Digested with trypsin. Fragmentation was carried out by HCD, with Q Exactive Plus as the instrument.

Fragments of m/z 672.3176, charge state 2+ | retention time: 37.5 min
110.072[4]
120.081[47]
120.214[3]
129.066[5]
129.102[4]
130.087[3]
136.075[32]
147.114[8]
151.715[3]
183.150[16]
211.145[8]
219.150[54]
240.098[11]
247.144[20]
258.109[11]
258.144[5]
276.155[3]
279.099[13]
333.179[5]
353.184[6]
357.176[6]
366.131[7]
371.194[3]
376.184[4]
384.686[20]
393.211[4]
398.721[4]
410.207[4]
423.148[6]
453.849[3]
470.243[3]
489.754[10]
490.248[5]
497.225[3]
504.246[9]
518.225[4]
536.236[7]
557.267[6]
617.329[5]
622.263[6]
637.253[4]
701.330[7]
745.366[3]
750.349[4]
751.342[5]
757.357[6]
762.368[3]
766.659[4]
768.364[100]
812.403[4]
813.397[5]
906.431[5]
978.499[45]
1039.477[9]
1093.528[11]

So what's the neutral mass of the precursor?
Take the m/z, subtract 1.00728, multiply what remains by 2, and you get 1342.621 Da.

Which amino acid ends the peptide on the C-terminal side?
Lysine (K)

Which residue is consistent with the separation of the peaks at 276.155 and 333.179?
The gap is 57.024, which matches glycine (G), residue mass 57.021.

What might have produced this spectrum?
  SYDPLPNSHGEK (confidence 99%)

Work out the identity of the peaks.
147.11 [y1], 276.16 [y2], 333.18 [y3], 470.24 [y4], 557.27 [y5], 768.36 [y7], 384.69 [y7++], 978.50 [y9], 489.75 [y9++], 1093.53 [y10], 366.13 [b3], 129.10 [y1-H2O], 130.09 [y1-NH3], 258.14 [y2-H2O], 750.35 [y7-H2O], 751.34 [y7-NH3], 497.23 [b9-H2O++], 183.15 [int(PL-CO)], 211.15 [int(PL)], 279.10 [int(YD)], 622.26 [int(PNSHGE)], 110.07 [imm(H)], 136.08 [imm(Y)]

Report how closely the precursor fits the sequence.
Calculation gives m/z 672.3149, hence an error of +3.9 ppm.

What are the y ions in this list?
y1, y2, y3, y4, y5, y7, y9 and y10.